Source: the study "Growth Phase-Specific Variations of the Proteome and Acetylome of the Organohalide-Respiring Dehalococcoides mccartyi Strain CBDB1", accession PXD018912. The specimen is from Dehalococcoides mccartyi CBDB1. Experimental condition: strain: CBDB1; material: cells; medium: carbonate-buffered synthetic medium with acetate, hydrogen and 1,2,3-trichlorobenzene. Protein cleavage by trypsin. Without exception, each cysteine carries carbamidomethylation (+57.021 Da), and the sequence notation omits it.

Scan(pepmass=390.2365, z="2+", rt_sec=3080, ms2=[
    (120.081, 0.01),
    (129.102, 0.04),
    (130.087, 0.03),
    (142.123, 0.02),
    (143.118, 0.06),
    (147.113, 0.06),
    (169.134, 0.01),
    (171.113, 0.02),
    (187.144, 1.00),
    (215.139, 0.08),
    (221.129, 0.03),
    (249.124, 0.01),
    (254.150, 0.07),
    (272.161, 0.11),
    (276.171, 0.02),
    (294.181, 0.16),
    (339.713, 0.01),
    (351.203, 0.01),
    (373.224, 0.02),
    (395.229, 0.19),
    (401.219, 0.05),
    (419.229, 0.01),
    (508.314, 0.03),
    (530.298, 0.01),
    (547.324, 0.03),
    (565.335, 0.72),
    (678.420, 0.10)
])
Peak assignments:
147.113	y1+
294.181	y2+
395.229	y3+
508.314	y4+
565.335	y5+
678.420	y6+
339.713	y6++
215.139	b2+
272.161	b3+
129.102	y1-H2O+
130.087	y1-NH3+
276.171	y2-H2O+
547.324	y5-H2O+
254.150	b3-H2O+
187.144	a2+
143.118	LG-CO internal
171.113	LG internal
221.129	TF-CO internal
249.124	TF internal
419.229	GITF internal
120.081	imm(F)
Interpretation: TLGITFK (prob. 0.99)
Mods: none | Mass error: -0.6 ppm | Matched intensity: 96% | Cleavages seen: 6 of 6 | Protein: Uncharacterized protein (cbdbA176, A0A916NXU7) | Precursor neutral mass: 778.458 Da